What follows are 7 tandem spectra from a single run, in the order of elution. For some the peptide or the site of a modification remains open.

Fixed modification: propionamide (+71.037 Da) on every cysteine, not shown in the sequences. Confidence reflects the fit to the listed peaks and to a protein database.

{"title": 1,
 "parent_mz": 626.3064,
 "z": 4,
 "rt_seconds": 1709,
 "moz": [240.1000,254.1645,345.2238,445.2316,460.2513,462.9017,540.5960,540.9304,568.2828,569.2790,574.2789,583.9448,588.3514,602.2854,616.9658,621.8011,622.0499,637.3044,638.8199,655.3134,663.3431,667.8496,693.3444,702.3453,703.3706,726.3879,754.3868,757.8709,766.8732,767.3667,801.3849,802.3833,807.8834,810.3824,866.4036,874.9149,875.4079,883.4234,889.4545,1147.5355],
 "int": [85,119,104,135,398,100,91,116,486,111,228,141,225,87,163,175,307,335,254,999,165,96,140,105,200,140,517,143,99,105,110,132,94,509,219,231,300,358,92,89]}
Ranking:
1. RPQAN[Deamidated]SVESEQKEEWDKDVAR (confidence 85%)
2. RPQ[Deamidated]ANSVESEQKEEWDKDVAR (confidence 10%)
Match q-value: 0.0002 | Measured neutral mass: 2501.196 Da | Order taken from the database: R1-P2, Q3-N5, Q11-K12, V19-R21
What each peak is (top candidate): b2 254.1645, y3 345.2238, y7²⁺ 445.2316, y4 460.2513, y13³⁺ 540.5960, y13³⁺ iso1 540.9304, b5 568.2828, y9²⁺ 574.2789, y5 588.3514, precursor-H2O⁴⁺ 621.8011, precursor-NH3⁴⁺ 622.0499, b6-H2O 637.3044, b6 655.3134, y11-H2O²⁺ 693.3444, y11²⁺ 702.3453, y6 703.3706, a7 726.3879, b7 754.3868, y12-H2O²⁺ 757.8709, y12²⁺ 766.8732, y13-H2O²⁺ 801.3849, y13²⁺ 810.3824, b8-NH3 866.4036, y14²⁺ 874.9149, b8 883.4234, y7 889.4545, y9 1147.5355

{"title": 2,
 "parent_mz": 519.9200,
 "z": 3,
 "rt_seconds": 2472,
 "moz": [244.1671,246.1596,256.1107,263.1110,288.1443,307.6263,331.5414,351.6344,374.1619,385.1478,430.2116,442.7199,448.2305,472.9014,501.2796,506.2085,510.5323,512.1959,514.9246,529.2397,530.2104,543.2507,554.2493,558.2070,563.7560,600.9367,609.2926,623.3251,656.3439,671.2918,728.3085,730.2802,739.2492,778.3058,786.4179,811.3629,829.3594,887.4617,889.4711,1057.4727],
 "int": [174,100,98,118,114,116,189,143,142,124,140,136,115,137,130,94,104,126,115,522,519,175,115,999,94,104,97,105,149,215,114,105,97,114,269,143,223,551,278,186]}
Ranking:
1. EHN[Ammonia-loss]GHITGIDWAPK (confidence 35%)
Measured neutral mass: 1556.738 Da
What each peak is: y2 244.1671, y4 501.2796, b10²⁺ 529.2397, a5 530.2104, b5 558.2070, b6 671.2918, y7 786.4179, b8 829.3594, y8 887.4617, b10 1057.4727

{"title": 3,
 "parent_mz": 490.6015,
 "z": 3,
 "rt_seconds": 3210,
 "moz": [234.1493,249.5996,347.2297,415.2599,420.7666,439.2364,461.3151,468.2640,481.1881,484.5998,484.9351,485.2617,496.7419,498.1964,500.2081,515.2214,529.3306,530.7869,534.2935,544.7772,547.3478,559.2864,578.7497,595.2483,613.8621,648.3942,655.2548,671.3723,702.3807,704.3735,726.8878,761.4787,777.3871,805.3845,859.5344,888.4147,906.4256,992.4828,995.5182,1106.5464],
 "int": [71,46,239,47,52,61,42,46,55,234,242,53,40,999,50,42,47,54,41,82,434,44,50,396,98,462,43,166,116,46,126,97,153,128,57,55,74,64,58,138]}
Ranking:
1. QDDRPPLTSLLSK (confidence 99%)
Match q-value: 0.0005 | Measured neutral mass: 1468.783 Da | Order taken from the database: D3-R4, S9-L10, S12-K13
What each peak is: y2 234.1493, b4-NH3²⁺ 249.5996, y3 347.2297, y8-H2O²⁺ 420.7666, precursor-H2O³⁺ 484.5998, precursor-NH3³⁺ 484.9351, b9-H2O²⁺ 496.7419, b4-NH3 498.1964, b4 515.2214, y5-H2O 529.3306, y5 547.3478, b5-NH3 595.2483, y11²⁺ 613.8621, y6 648.3942, y12²⁺ 671.3723, y7 761.4787, b7-NH3 805.3845, b8-NH3 906.4256, b9-H2O 992.4828, b10-NH3 1106.5464

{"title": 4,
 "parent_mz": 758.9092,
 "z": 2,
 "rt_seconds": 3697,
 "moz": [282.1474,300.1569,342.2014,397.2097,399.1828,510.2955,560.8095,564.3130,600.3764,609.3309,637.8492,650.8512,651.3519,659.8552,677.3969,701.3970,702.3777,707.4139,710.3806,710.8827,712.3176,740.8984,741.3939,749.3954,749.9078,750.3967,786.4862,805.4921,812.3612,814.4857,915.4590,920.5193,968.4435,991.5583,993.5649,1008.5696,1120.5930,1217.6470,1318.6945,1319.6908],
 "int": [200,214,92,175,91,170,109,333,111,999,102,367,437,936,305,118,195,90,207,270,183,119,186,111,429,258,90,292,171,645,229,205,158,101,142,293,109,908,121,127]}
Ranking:
1. PTTPEADKIFLER (confidence 99%)
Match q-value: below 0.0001 | Measured neutral mass: 1515.804 Da | Order taken from the database: F10-R13
What each peak is: b3-H2O 282.1474, b3 300.1569, b4 397.2097, y9²⁺ 560.8095, y4 564.3130, y10²⁺ 609.3309, y11-H2O²⁺ 650.8512, y11-NH3²⁺ 651.3519, y11²⁺ 659.8552, y5 677.3969, y12²⁺ 710.3806, y12²⁺ iso1 710.8827, b7 712.3176, precursor-H2O²⁺ 749.9078, precursor-NH3²⁺ 750.3967, y6 805.4921, y7 920.5193, y8 991.5583, y9 1120.5930, y10 1217.6470, y11 1318.6945, y11 iso1 1319.6908

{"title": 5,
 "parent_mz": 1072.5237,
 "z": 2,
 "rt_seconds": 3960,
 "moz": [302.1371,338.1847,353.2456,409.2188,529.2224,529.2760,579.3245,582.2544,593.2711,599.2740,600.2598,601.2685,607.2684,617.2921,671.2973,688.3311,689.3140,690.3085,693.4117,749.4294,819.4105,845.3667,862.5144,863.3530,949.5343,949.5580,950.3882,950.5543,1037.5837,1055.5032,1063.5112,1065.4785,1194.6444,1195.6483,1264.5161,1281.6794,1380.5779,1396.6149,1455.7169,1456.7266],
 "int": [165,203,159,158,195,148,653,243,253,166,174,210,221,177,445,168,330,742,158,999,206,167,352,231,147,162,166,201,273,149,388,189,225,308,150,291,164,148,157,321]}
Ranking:
1. SN[Deamidated]VASSAACSSASSLGLGLAYR (confidence 85%)
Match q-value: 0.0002 | Measured neutral mass: 2143.033 Da | Order taken from the database: S1-V3, A4-A8, S11-S13, G16-L17, G18-L19, Y21-R22
What each peak is: b3 302.1371, y2 338.1847, y3 409.2188, b6-H2O 529.2224, y5 579.3245, b7-H2O 600.2598, b8-H2O 671.2973, b8 689.3140, y7 749.4294, y8 862.5144, b9 863.3530, y9 949.5580, b10 950.3882, precursor-H2O²⁺ 1063.5112, y12 1194.6444, y12 iso1 1195.6483, b14-H2O 1264.5161, y13 1281.6794, y14 1455.7169

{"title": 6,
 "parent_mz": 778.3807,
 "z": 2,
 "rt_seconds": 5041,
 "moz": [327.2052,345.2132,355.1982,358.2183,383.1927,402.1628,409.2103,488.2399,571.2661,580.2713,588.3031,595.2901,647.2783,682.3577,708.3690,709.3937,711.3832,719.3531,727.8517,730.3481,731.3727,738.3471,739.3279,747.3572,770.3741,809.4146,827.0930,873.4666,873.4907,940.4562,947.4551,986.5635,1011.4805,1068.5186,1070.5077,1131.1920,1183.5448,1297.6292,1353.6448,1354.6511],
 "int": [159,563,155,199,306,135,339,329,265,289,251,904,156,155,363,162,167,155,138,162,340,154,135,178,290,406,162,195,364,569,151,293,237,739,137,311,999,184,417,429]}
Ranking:
1. TTGIDGAMTIWDFK (confidence 99%)
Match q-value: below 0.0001 | Measured neutral mass: 1554.747 Da | Order taken from the database: G3-I4, D12-K14
What each peak is: b4-H2O 355.1982, y3 409.2103, b5 488.2399, y4 595.2901, y5 708.3690, y13²⁺ 727.8517, y6 809.4146, y7 940.4562, y8 1011.4805, y9 1068.5186, y10 1183.5448, y12 1353.6448, y12 iso1 1354.6511

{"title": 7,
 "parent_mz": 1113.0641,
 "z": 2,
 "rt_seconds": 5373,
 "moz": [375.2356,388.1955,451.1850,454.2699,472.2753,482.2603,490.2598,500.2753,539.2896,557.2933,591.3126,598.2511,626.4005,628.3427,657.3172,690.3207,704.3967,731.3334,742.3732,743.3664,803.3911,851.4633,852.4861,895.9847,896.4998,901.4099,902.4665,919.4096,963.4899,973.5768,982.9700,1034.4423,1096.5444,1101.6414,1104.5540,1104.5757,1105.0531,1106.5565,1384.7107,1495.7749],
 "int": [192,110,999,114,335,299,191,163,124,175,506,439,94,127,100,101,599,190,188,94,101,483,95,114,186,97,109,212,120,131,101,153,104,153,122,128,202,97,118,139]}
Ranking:
1. IADSIGCSTN[Deamidated]NILFLTDVTR (confidence 70%)
2. IADSIGCSTNN[Deamidated]ILFLTDVTR (confidence 20%)
3. IADSIGCSTNNILFLTDVTR as its M+1 isotope (confidence 5%)
Measured neutral mass: 2224.114 Da
What each peak is (top candidate): y3 375.2356, a5 472.2753, b5-H2O 482.2603, y4 490.2598, b5 500.2753, b6-H2O 539.2896, b6 557.2933, y5 591.3126, y6 704.3967, b7 731.3334, y7 851.4633, b9-H2O 901.4099, b9 919.4096, y17²⁺ 963.4899, b10 1034.4423, precursor-NH3²⁺ 1104.5540, precursor-NH3²⁺ iso1 1105.0531

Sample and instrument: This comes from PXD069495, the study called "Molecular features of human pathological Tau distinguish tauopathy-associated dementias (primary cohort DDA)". Sample origin: Homo sapiens. Conditions of this sample: material: cerebral cortex; clinical group: chronic traumatic encephalopathy; extract: sarkosyl-insoluble fraction. Digest: trypsin. Instrument of acquisition: timsTOF Pro.